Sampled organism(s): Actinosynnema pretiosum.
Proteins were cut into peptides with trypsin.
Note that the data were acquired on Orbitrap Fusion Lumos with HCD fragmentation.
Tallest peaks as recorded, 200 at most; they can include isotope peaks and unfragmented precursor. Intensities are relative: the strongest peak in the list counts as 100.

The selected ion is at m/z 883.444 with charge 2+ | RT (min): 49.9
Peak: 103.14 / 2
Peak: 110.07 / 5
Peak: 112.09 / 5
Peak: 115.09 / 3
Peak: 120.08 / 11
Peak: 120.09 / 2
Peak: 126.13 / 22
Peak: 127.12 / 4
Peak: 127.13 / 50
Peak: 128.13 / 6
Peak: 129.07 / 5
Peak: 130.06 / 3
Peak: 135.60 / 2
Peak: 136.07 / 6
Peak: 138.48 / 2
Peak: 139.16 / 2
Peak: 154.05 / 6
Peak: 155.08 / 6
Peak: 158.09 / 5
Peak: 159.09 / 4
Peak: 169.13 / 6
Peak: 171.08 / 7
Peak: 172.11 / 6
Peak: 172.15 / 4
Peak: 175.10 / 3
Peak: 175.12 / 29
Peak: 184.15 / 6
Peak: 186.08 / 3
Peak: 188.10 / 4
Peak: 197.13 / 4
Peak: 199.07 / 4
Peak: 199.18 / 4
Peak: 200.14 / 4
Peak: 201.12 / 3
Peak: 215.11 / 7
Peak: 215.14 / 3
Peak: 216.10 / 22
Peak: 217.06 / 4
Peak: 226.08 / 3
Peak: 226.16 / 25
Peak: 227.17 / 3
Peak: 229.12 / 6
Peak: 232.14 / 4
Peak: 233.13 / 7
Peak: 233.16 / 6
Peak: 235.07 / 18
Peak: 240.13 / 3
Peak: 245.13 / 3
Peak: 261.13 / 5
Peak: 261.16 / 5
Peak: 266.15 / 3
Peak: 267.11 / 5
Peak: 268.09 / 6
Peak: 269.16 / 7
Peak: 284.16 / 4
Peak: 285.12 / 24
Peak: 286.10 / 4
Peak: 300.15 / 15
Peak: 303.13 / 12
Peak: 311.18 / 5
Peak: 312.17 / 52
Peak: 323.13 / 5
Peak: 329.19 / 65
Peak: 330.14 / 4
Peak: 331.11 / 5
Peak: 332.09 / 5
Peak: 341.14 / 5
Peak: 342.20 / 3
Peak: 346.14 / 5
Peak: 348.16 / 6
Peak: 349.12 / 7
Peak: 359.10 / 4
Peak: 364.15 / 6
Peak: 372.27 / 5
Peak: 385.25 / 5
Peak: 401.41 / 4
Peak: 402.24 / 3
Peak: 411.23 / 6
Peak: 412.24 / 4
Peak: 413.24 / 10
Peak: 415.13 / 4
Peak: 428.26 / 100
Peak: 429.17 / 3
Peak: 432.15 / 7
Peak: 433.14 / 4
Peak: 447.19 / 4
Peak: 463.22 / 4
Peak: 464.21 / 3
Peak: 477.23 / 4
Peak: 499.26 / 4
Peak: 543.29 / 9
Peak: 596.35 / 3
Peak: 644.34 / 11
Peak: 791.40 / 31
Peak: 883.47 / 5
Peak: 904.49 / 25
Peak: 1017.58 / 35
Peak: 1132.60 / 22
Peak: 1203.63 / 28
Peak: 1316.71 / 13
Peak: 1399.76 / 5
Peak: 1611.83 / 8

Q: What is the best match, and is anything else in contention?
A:
1. TNSM(ox)LADLIFTDVPGR [very high]

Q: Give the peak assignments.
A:
| m/z | ion |
|---|---|
| 175.12 | y1 |
| 232.14 | y2 |
| 329.19 | y3 |
| 428.26 | y4 |
| 543.29 | y5 |
| 644.34 | y6 |
| 791.40 | y7 |
| 904.49 | y8 |
| 1017.58 | y9 |
| 1132.60 | y10 |
| 1203.63 | y11 |
| 1316.71 | y12 |
| 216.10 | b2 |
| 303.13 | b3 |
| 158.09 | y1-NH3 |
| 215.11 | y2-NH3 |
| 311.18 | y3-H2O |
| 312.17 | y3-NH3 |
| 411.23 | y4-NH3 |
| 1399.76 | y13-CH4SO |
| 199.07 | b2-NH3 |
| 285.12 | b3-H2O |
| 286.10 | b3-NH3 |
| 432.15 | b4-H2O |
| 433.14 | b4-NH3 |
| 188.10 | a2 |
| 155.08 | internal PG |
| 169.13 | internal VP-CO |
| 197.13 | internal VP |
| 201.12 | internal DL-CO |
| 217.06 | internal SM(ox)-H2O |
| 229.12 | internal DL |
| 233.13 | internal M(ox)L-CO |
| 233.16 | internal IF-CO |
| 235.07 | internal SM(ox) |
| 261.13 | internal M(ox)L |
| 261.16 | internal IF |
| 300.15 | internal LAD |
| 331.11 | internal NSM(ox)-H2O |
| 342.20 | internal DLI |
| 346.14 | internal FTD-H2O |
| 348.16 | internal SM(ox)L |
| 349.12 | internal NSM(ox) |
| 364.15 | internal FTD |
| 413.24 | internal LADL |
| 463.22 | internal FTDV |
| 477.23 | internal IFTD |
| 112.09 | R-NH3 immonium |
| 120.08 | F immonium |